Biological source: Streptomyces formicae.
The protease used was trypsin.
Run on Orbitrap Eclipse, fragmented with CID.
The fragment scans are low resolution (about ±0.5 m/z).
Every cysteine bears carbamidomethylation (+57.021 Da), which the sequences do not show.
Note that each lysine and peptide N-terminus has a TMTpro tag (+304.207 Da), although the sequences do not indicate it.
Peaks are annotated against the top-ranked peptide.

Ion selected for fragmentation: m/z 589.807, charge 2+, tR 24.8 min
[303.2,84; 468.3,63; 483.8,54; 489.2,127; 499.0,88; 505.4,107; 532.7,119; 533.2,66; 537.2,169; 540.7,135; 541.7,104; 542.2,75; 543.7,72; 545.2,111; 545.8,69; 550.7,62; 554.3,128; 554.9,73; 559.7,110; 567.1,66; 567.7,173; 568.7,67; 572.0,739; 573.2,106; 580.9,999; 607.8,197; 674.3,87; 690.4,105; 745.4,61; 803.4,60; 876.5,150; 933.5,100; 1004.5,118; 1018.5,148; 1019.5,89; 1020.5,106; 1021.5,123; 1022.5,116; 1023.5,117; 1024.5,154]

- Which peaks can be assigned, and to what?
  m/z 489.2: y4
m/z 580.9: precursor-18(2+)
m/z 690.4: b4
m/z 803.4: y7
m/z 933.5: b6
m/z 1004.5: b7

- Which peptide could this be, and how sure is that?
  AAQDNEAR (prob. 98%)

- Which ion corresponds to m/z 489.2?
  The ion observed at m/z 489.2 is y4. It represents the last 4 residues (NEAR), charge 1+.